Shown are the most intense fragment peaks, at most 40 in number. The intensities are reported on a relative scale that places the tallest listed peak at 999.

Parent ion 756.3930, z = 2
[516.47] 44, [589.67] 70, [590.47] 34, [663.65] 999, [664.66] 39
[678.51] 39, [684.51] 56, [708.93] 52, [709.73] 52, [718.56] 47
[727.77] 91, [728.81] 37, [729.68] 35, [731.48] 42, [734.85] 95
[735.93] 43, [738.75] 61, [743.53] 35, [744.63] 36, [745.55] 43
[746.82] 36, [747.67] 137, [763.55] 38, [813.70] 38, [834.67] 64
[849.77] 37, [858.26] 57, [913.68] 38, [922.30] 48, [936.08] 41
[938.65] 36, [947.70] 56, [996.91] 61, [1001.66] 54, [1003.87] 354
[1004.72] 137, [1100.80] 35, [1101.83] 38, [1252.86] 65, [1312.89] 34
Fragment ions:
b6 678.51
b7-H2O 731.48
y7-H2O 745.55
precursor-H2O++ 747.67
y7 763.55
y8 834.67
y9 947.70
b12 1252.86
y12 1312.89
Likeliest peptide: KAYSDLAPSFGDLK [0.90]
Mods: none | Mass error: +3.1 ppm | Share of listed intensity explained: 15% | Bonds covered: 5 of 13 | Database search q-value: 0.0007 | Observed mass: 1510.771 Da | Residues the ladder does not order: K1-A2, Y3-D5, P8-D12, L13-K14

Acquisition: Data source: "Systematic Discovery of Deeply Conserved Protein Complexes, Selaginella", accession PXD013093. Species of origin: Selaginella moellendorffii. Experimental condition: run type: fraction series; material: green tissue; extract: native protein extract, size exclusion chromatography; fraction: SEC fraction 26. Digestion protease: trypsin. The mass spectrometer used for acquisition was Orbitrap Fusion Lumos. Fragments were measured at unit resolution, so match them within 0.5 m/z.